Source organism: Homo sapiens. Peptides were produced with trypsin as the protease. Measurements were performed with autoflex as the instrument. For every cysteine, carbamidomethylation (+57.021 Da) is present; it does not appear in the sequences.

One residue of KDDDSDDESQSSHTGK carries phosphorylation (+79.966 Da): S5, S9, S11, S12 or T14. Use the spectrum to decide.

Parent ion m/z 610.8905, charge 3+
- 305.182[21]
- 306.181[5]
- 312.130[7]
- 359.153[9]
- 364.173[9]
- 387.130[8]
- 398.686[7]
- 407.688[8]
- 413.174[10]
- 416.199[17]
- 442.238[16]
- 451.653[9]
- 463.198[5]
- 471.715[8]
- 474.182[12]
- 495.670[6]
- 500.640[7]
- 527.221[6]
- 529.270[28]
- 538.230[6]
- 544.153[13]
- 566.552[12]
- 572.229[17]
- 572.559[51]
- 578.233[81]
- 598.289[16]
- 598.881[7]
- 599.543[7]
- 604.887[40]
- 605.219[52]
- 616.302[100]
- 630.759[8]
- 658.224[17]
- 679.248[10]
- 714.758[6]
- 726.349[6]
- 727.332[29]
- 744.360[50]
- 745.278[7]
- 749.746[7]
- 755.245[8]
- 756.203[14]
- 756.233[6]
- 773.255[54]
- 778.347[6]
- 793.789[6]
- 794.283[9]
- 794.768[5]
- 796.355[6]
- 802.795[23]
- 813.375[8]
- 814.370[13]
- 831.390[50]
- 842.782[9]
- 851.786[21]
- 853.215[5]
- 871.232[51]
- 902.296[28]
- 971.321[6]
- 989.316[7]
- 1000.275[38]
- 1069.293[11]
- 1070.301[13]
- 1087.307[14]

It sits on S5: KDDDS(ph)DDESQSSHTGK. Take y8+ at 831.390, b7+ at 871.232 and b8+ at 1000.275: this evidence fits S5 and not S9. ion(s): y6+ at 616.302, y7+ at 744.360 and b7+ at 871.232 | fits: S5 | does not fit: S11. S5 accounts for y6+ at 616.302, y7+ at 744.360 and b7+ at 871.232, which S12 cannot do.

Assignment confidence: 99%
Labelled peaks:
305.182,y3+
442.238,y4+
529.270,y5+
616.302,y6+
744.360,y7+
831.390,y8+
416.199,y8++
538.230,y10++
679.248,y12++
794.283,y14++
851.786,y15++
359.153,b3+
474.182,b4+
756.203,b6+
871.232,b7+
1000.275,b8+
500.640,b8++
1087.307,b9+
544.153,b9++
842.782,b15++
598.289,y6-H2O+
726.349,y7-H2O+
727.332,y7-NH3+
364.173,y7-NH3++
813.375,y8-H2O+
814.370,y8-NH3+
407.688,y8-NH3++
471.715,y9-H2O++
745.278,y14-H3PO4++
802.795,y15-H3PO4++
658.224,b6-H3PO4+
773.255,b7-H3PO4+
853.215,b7-H2O+
387.130,b7-H3PO4++
902.296,b8-H3PO4+
451.653,b8-H3PO4++
989.316,b9-H3PO4+
1069.293,b9-H2O+
714.758,b13-H3PO4++
793.789,b15-H3PO4++
578.233,parent-H3PO4+++
604.887,parent-H2O+++
605.219,parent-NH3+++
312.130,int SSH
413.174,int SSHT
1070.301,b9-H2O+ isotope